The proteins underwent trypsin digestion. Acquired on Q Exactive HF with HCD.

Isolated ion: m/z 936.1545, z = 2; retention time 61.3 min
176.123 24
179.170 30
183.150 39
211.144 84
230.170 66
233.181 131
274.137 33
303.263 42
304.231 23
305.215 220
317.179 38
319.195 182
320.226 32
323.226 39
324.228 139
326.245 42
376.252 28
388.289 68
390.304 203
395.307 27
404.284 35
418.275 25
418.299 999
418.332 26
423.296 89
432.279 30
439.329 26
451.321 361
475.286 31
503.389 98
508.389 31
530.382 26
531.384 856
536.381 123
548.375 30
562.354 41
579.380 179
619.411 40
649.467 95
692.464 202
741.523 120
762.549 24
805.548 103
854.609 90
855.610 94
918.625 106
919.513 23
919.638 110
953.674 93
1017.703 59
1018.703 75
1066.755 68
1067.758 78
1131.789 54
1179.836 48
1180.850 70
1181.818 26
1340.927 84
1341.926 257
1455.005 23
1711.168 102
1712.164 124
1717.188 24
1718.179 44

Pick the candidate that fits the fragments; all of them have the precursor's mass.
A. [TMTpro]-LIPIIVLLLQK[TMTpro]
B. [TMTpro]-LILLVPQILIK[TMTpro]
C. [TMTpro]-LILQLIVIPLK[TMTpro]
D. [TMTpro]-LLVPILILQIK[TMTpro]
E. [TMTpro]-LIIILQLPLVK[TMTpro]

Answer: A ([TMTpro]-LIPIIVLLLQK[TMTpro]). Count of matched b and y ions: 14 for A, 6 for B, 4 for C, 10 for D and 4 for E.

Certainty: secure, 99%
Assigned peaks: 418.30 (b1) | 531.38 (b2) | 451.32 (y1) | 305.22 (tag ion) | 390.30 (a1) | 692.46 (y3) | 579.38 (y2) | 324.23 (internal IPI) | 536.38 (internal PIIVL) | 741.52 (b4) | 918.63 (y5) | 805.55 (y4) | 503.39 (a2) | 649.47 (internal PIIVLL) | 855.61 (b5 isotope) | 953.67 (b6) | 854.61 (b5) | 423.30 (internal PIIV) | 1340.93 (y9) | 211.14 (internal IP) | 1067.76 (b7 isotope) | 1018.70 (y6 isotope) | 1066.76 (b7) | 1017.70 (y6) | 1179.84 (b8) | 326.25 (internal IIV) | 562.35 (y2-NH3) | 183.15 (internal IP-CO) | 439.33 (internal IIVL)